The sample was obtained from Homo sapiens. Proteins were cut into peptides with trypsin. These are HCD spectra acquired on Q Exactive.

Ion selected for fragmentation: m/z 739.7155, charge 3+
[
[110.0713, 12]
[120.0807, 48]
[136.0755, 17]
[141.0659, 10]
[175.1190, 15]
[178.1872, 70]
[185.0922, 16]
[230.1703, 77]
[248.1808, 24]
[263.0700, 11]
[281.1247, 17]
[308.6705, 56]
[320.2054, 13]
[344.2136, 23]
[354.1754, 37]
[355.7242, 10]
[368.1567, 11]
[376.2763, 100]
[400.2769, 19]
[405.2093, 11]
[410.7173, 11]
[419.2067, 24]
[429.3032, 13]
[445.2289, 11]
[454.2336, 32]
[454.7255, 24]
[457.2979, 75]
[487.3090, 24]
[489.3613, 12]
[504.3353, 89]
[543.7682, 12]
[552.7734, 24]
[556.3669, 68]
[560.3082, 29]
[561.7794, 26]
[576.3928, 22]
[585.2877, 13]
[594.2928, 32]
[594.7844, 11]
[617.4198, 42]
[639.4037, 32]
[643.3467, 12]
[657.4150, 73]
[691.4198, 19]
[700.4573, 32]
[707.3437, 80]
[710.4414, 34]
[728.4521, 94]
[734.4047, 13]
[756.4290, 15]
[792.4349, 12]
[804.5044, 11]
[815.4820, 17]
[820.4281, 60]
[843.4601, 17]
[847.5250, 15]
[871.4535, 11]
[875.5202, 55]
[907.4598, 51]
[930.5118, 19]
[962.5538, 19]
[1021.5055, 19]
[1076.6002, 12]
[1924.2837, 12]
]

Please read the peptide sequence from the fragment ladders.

The precursor's neutral mass is 2216.125 Da, given m/z 739.7155 and charge 3+.

From the C-terminus, the y series, with water plus one proton (19.018) as its origin:
y1 376.2763: +357.2585 = K(+229.16)
y2 504.3353: +128.0590 = Q
y3 617.4198: +113.0845 = L/I
The last y ion falls 1599.71 short of MH+, which corresponds to an unread stretch

b ions, from the N-terminus, starting at a proton (1.007):
b1 344.2136: +343.2063 = N with the terminal +229.16
b2 457.2979: +113.0843 = L/I
b3 556.3669: +99.0690 = V
b4 657.4150: +101.0481 = T
b5 728.4521: +71.0371 = A
b6 875.5202: +147.0681 = F
b7 962.5538: +87.0336 = S
b8 1076.6002: +114.0464 = N

Given the precursor mass, the b ion at 1076.6002 and the y ion at 617.4198 break bonds that are 524.12 apart: an unread stretch

Partial sequence: [TMT6plex]-NLVTAFSN[524.12 Da]LQK[TMT6plex]. Leu and Ile weigh the same, so both are written L.

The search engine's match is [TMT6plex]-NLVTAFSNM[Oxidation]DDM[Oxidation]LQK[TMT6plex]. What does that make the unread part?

Gap 524.12 -> M[Oxidation]DDM[Oxidation] (524.125)
Peptide mass: 2216.122 Da (calculated).

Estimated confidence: secure, 99%
Annotation: y1 +K[TMT6plex] 376.2763, y2 +Q 504.3353, y3 +L 617.4198, b1 +[TMT6plex]-N 344.2136, b2 +L 457.2979, b3 +V 556.3669, b4 +T 657.4150, b5 +A 728.4521, b6 +F 875.5202, b7 +S 962.5538, b8 +N 1076.6002, y2-NH3 487.3090, y5-CH4SO 815.4820, y6-CH4SO 930.5118, b4-H2O 639.4037, b5-H2O 710.4414, a2 429.3032, a5 700.4573, a6 847.5250, internal M[Oxidation]D 263.0700, immonium F 120.0807, tag ion 230.1703